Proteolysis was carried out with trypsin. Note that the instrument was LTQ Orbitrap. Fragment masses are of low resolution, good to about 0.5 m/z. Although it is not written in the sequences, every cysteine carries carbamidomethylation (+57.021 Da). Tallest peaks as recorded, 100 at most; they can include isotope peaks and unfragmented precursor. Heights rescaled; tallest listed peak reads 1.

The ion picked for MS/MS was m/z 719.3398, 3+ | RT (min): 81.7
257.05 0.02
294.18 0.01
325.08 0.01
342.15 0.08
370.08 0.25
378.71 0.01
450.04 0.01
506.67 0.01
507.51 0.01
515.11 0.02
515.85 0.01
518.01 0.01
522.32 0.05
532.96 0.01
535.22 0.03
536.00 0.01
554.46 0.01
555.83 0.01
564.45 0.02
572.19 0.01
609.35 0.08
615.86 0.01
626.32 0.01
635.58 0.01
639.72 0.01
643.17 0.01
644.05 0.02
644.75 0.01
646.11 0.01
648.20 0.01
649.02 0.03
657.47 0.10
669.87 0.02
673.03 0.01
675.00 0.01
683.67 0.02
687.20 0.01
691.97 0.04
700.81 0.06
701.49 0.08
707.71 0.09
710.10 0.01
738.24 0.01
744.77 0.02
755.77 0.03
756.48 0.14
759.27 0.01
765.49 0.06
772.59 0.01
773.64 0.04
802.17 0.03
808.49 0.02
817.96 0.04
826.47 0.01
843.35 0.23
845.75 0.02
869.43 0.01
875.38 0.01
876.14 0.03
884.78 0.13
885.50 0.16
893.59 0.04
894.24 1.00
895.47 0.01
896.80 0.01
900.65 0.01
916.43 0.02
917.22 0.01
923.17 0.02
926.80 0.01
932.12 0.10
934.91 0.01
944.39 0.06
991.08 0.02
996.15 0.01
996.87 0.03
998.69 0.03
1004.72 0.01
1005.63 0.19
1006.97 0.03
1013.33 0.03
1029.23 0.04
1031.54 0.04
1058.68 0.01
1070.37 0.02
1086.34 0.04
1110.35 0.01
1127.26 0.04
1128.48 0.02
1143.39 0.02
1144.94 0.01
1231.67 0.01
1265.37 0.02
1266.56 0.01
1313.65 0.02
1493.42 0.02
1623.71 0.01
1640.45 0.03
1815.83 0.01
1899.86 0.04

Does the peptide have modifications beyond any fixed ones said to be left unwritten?
No.

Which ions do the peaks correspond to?
b3: 257.05
a4: 342.15
b4: 370.08
y4: 522.32
y5: 609.35
b16 2+: 657.47
b17-H2O 2+: 691.97
b17 2+: 700.81
y14 2+: 701.49
y6: 756.48
b18-H2O 2+: 765.49
y16 2+: 773.64
y17 2+: 802.17
b19 2+: 817.96
y7: 843.35
y19-H2O 2+: 884.78
y19 2+: 894.24
b21 2+: 932.12
b22 2+: 1005.63
b13: 1013.33
y9: 1086.34
b15: 1127.26
y20: 1899.86

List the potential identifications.
AANIPSGGSGGGSGGWSFSDLFK (0.99)

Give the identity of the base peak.
Ion y19 2+ is the peak at m/z 894.24: the last 19 residues (PSGGSGGGSGGWSFSDLFK), charge 2+.

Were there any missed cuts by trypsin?
None.

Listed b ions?
b3, b4, b13, b15, b16, b17, b19, b21 and b22.